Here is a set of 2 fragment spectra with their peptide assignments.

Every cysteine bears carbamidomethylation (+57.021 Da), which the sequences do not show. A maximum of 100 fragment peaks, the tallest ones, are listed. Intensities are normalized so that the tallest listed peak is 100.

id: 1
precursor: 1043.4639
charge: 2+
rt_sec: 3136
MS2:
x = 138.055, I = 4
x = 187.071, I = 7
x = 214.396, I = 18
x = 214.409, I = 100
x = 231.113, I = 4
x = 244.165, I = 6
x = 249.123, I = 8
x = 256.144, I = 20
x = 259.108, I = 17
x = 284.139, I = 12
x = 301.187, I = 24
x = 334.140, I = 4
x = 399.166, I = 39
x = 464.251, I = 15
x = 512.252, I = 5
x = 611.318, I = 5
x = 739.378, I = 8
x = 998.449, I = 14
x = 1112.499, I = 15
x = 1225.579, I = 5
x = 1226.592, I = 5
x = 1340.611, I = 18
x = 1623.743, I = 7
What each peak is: 244.165 y2; 301.187 y3; 464.251 y4; 611.318 y5; 739.378 y7; 998.449 y10; 1112.499 y11; 1225.579 y12; 1340.611 y13; 1623.743 y15; 334.140 b3; 259.108 b2-H2O; 249.123 a2; 187.071 int(GE); 256.144 int(PW-CO); 284.139 int(PW); 399.166 int(PWD); 512.252 int(PWDL); 1226.592 y12 M+1
Possible identities:
1) EFGEPWDLNSGDGAFYGPK | 99%
Modifications: none; Theoretical neutral mass: 2084.9116 Da; Taxon: Homo sapiens

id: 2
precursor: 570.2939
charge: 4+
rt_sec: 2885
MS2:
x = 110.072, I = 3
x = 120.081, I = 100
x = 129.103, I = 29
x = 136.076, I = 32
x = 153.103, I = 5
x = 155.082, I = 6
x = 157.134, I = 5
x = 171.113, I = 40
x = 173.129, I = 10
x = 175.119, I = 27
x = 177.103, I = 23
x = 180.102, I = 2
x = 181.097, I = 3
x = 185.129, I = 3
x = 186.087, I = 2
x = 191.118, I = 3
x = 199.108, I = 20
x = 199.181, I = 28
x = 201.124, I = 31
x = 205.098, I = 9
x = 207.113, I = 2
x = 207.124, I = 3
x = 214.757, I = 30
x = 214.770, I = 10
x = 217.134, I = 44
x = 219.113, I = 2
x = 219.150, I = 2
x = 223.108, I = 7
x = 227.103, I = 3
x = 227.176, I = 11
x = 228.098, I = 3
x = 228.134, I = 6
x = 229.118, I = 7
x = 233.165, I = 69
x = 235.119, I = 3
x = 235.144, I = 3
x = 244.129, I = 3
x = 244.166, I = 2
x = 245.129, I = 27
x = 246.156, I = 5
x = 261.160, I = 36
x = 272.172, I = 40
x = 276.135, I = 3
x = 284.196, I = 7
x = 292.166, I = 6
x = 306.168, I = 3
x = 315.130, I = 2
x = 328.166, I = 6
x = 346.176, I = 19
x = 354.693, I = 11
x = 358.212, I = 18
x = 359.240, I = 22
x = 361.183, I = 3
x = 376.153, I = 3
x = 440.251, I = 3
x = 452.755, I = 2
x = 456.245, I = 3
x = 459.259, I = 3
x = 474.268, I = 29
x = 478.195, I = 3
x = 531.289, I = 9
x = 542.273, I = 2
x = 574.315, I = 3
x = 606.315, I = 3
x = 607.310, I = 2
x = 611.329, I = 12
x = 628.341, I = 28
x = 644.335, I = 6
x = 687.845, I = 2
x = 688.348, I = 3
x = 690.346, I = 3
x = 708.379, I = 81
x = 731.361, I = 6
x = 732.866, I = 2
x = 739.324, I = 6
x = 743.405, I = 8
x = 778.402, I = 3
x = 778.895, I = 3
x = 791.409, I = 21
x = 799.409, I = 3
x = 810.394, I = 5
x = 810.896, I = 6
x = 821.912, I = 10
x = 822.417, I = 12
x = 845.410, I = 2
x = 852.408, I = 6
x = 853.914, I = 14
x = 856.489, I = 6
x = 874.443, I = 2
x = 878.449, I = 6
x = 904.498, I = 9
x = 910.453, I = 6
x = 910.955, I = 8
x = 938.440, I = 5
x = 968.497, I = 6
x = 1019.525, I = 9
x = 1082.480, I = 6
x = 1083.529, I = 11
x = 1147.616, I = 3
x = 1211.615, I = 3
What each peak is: 175.119 y1; 246.156 y2; 359.240 y3; 474.268 y4; 611.329 y5; 306.168 y5++; 708.379 y6; 354.693 y6++; 968.497 y8; 1083.529 y9; 1211.615 y10; 606.315 y10++; 687.845 y11++; 731.361 y12++; 810.394 y14++; 853.914 y15++; 910.453 y16++; 607.310 y16+++; 199.108 b2; 346.176 b3; 459.259 b4; 904.498 y8-CH4SO; 1019.525 y9-CH4SO; 1147.616 y10-CH4SO; 574.315 y10-CH4SO++; 778.402 y14-CH4SO++; 821.912 y15-CH4SO++; 878.449 y16-CH4SO++; 181.097 b2-H2O; 328.166 b3-H2O; 171.113 a2; 157.134 int(LA-CO); 173.129 int(LS-CO); 185.129 int(LA); 199.181 int(LL-CO); 201.124 int(LS); 207.124 int(PH-CO); 217.134 int(PF-CO); 227.176 int(LL); 229.118 int(DL); 233.165 int(FL-CO); 235.119 int(PH); 244.129 int(KD); 245.129 int(PF); 261.160 int(FL); 292.166 int(YK); 358.212 int(PFL); 376.153 int(DLM[Oxidation]); 110.072 immonium H; 120.081 immonium F; 136.076 immonium Y; 688.348 y11++ M+1; 810.896 y14++ M+1; 822.417 y15-CH4SO++ M+1; 910.955 y16++ M+1
Possible identities:
1) TPFLLSGTSYKDLM[Oxidation]PHDLAR | 99%
Modifications: oxidation on M14; Theoretical neutral mass: 2277.1464 Da; Taxon: Homo sapiens

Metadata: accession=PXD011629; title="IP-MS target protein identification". Antibody cross-linked to CNBr-activated Sepharose 4B, pull-down from membrane or nuclear extracts; target band excised from Coomassie-stained SDS-PAGE, in-gel digested; LC-MS/MS on Q Exactive or LTQ Orbitrap Velos. Sample conditions: material: SDS-PAGE gel band of immunoprecipitate; treatment: immunoprecipitation with monoclonal antibody; extract: antibody pull-down, in-gel digest. Cleaved with trypsin. The fragmentation method was HCD.